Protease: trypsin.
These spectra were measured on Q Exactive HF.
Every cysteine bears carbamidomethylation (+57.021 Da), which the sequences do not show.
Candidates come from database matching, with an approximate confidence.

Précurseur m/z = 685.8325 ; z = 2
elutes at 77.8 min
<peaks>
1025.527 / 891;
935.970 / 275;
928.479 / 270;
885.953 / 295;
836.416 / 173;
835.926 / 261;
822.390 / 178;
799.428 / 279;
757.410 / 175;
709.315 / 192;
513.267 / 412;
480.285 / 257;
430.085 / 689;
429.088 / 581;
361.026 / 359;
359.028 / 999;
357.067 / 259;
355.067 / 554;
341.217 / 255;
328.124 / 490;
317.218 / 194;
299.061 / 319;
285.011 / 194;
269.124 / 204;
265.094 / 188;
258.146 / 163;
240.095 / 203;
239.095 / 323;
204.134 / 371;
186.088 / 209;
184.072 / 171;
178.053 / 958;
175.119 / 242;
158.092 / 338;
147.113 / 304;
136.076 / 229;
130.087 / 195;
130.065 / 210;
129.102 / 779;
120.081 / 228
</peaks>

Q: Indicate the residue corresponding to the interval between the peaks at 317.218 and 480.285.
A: A residue mass of 163.063, that of tyrosine (Y), matches the observed gap of 163.067.

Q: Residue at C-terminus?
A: The residue is lysine (K).

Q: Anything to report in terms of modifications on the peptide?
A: No modifications to list.

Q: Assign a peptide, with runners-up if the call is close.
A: GGSGSPEFTAYIGK [near certain, 99%]

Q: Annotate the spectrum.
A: y1 +K = 147.113, y2 +G = 204.134, y3 +I = 317.218, y4 +Y = 480.285, y7 +FTA = 799.428, y8 +E = 928.479, y9 +P = 1025.527, y9^2 = 513.267, y1-H2O = 129.102, y1-NH3 = 130.087, b3-H2O = 184.072, b5-H2O = 328.124, int. PEFTAY = 709.315, imm F = 120.081, imm Y = 136.076

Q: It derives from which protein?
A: Oligoendopeptidase F (BATR1942_14395, A0ABN3ZHZ2), residues 18 to 31.

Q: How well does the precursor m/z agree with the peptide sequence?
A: With a calculated m/z of 685.8330, the error comes to -0.7 ppm.